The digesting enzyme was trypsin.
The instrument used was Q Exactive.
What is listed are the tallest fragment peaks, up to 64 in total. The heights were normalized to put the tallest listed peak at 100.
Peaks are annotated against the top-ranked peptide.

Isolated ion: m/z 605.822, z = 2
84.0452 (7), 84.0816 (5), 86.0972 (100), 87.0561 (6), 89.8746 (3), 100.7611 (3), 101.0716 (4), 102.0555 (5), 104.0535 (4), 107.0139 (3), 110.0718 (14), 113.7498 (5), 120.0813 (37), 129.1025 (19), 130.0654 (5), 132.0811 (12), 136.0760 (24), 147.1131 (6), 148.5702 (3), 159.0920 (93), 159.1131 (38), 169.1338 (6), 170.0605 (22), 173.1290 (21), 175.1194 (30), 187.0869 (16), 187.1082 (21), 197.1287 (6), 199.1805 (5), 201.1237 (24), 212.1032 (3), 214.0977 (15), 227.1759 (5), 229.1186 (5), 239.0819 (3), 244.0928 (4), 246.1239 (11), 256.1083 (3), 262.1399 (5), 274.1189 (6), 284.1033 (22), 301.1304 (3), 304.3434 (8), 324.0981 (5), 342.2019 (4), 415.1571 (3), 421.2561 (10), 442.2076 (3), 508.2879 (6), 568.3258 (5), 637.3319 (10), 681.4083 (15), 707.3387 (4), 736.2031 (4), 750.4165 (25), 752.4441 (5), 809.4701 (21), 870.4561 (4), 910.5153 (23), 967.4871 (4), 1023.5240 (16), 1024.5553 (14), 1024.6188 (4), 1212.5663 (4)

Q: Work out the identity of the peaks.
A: 86.0972 Imm-L/I | 87.0561 Imm-N | 120.0813 Imm-F | 159.0920 Imm-W | 175.1194 y1 | 284.1033 b2-NH3 | 301.1304 b2 | 421.2561 y3 | 568.3258 y4 | 681.4083 y5 | 752.4441 y6 | 809.4701 y7 | 910.5153 y8 | 1024.5553 y9

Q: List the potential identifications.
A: WNTGALFFVR [0.99]

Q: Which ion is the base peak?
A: m/z 86.0972, ion Imm-L/I, the immonium ion of leucine or isoleucine.

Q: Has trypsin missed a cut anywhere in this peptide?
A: No, none.

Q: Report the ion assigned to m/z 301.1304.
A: Ion b2 is the peak at m/z 301.1304: the first 2 residues (WN), charge 1+.